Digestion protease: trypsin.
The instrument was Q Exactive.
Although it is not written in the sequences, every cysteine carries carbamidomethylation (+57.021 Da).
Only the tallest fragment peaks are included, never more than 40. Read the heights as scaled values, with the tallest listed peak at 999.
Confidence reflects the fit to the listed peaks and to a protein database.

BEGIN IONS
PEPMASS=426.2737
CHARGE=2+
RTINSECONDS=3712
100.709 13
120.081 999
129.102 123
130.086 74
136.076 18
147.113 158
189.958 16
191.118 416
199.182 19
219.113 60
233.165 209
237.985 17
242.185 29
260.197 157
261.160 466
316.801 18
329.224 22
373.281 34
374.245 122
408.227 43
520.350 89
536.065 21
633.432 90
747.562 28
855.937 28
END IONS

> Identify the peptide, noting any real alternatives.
{"AFLFLLK": "99%"}

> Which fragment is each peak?
120.081 -> immonium F, 129.102 -> y1-H2O, 130.086 -> y1-NH3, 147.113 -> y1, 191.118 -> a2, 219.113 -> b2, 233.165 -> internal FL-CO, 242.185 -> y2-H2O, 260.197 -> y2, 261.160 -> internal FL, 373.281 -> y3, 374.245 -> internal LFL, 408.227 -> internal FLF, 520.350 -> y4, 633.432 -> y5

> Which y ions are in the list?
y1, y2, y3, y4 and y5.

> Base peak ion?
mz=120.081; ion=immonium F; description=the immonium ion of phenylalanine

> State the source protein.
Uncharacterized protein (TPE_1919, S6A0W0, Treponema pedis), residues 126 to 132.

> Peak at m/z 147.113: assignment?
The ion y1 accounts for m/z 147.113: the last residue (K), charge 1+.